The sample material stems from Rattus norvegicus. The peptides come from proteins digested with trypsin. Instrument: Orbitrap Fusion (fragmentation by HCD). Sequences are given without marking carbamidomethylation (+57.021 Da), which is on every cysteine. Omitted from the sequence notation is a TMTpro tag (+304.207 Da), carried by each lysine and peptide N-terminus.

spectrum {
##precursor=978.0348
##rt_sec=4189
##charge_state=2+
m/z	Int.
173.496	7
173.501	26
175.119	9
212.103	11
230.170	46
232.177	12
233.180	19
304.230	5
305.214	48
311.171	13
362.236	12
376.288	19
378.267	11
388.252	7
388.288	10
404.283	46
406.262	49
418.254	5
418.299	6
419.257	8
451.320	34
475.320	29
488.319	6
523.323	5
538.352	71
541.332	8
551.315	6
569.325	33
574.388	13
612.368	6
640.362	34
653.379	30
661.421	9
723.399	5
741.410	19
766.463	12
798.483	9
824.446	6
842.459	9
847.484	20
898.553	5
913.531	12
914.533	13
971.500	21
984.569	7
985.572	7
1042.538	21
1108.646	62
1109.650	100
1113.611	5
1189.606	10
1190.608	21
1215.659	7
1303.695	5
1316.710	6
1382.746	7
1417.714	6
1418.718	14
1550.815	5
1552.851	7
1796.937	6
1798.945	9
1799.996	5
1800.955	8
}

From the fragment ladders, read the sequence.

The precursor, m/z 978.0348 with charge state 2+, has neutral mass 1954.055 Da.

For the y series, read from the C-terminus and start from water plus a proton (19.018):
y1 451.320: +432.302 = K(+304.21)
y2 538.352: +87.032 = S
y3 653.379: +115.027 = D
y4 766.463: +113.084 = L/I
y5 913.531: +147.068 = F
y6 984.569: +71.038 = A
y7 1113.611: +129.042 = E
MH+ exceeds the last y ion by 841.45, corresponding to a gap of unknown composition

b fragments, read from the N-terminus, starting with one proton (1.007):
b1 406.262: +405.255 = T with the terminal +304.21
b2 569.325: +163.063 = Y
b3 640.362: +71.037 = A
b4 741.410: +101.048 = T
b5 842.459: +101.049 = T
b6 971.500: +129.041 = E
b7 1042.538: +71.038 = A
b8 1189.606: +147.068 = F
b10 1417.714: +228.108 = a gap, perhaps D + L/I, or E + V, or M + P
Gap between the last b ion and the whole peptide (MH+, less water): 519.34 = a gap, perhaps K(+304.21) + S

Match = TYATTEAFIDSK, mass (calc.) = 1954.054 Da. These steps cannot tell L from I.

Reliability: 99%
Peak assignments: 305.214 (whole tag), 378.267 (a1), 406.262 (b1), 451.320 (y1), 538.352 (y2), 541.332 (a2), 551.315 (b2-H2O), 569.325 (b2), 612.368 (a3), 640.362 (b3), 653.379 (y3), 723.399 (b4-H2O), 741.410 (b4), 766.463 (y4), 824.446 (b5-H2O), 842.459 (b5), 913.531 (y5), 914.533 (y5 M+1), 971.500 (b6), 984.569 (y6), 985.572 (y6 M+1), 1042.538 (b7), 1113.611 (y7), 1189.606 (b8), 1417.714 (b10)
Likely interfering peptide: VAVSADPNVPNVIVTR (2+), giving 175.119 (y1), 475.320 (b2), 488.319 (y4), 574.388 (b3), 661.421 (b4), 798.483 (y7), 847.484 (b6), 1108.646 (y10)